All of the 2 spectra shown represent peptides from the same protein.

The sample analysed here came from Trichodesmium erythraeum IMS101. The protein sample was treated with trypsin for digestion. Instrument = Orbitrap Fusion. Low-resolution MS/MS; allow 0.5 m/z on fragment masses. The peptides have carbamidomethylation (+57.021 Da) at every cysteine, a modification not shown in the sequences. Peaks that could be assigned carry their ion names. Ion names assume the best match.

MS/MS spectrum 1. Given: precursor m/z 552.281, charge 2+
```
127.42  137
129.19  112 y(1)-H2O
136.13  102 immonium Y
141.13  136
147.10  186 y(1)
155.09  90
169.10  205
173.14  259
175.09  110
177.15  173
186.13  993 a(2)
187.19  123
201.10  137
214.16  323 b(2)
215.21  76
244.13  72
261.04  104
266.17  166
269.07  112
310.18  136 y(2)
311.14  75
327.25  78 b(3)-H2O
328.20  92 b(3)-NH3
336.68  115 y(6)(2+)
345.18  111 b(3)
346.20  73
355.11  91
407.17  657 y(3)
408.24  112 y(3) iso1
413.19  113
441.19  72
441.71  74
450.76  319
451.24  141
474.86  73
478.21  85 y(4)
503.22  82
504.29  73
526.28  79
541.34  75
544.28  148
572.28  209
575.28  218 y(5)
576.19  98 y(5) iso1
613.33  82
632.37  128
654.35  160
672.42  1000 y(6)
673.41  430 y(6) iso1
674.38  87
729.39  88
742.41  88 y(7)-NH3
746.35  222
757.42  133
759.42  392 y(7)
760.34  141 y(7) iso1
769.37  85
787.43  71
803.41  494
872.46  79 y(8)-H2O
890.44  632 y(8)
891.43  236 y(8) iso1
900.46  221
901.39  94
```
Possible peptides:
  NVMSPPAPYK, probability 99%

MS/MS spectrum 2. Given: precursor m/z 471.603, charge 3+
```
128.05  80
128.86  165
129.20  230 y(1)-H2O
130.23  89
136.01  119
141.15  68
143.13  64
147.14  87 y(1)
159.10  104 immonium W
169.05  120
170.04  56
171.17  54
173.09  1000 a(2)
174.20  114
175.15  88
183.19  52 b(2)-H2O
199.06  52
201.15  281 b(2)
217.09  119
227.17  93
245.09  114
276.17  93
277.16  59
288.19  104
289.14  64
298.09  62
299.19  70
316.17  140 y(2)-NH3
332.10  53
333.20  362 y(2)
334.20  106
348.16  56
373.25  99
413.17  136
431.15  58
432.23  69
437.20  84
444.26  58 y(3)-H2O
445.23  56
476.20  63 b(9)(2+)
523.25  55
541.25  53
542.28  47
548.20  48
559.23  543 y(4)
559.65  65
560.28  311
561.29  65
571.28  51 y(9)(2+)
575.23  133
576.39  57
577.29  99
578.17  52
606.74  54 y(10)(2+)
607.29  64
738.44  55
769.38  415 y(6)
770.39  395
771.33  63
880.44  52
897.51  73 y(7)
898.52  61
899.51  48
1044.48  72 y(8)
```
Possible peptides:
  SIAPFKPLPEWK, probability 99%

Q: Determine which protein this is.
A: Sulfite reductase [ferredoxin] (Tery_3544, Q10YP3).

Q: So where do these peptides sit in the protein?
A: NVMSPPAPYK (148-157), SIAPFKPLPEWK (347-358).

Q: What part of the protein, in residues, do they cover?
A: The peptides include 22 of the 902 residues of the protein (2%).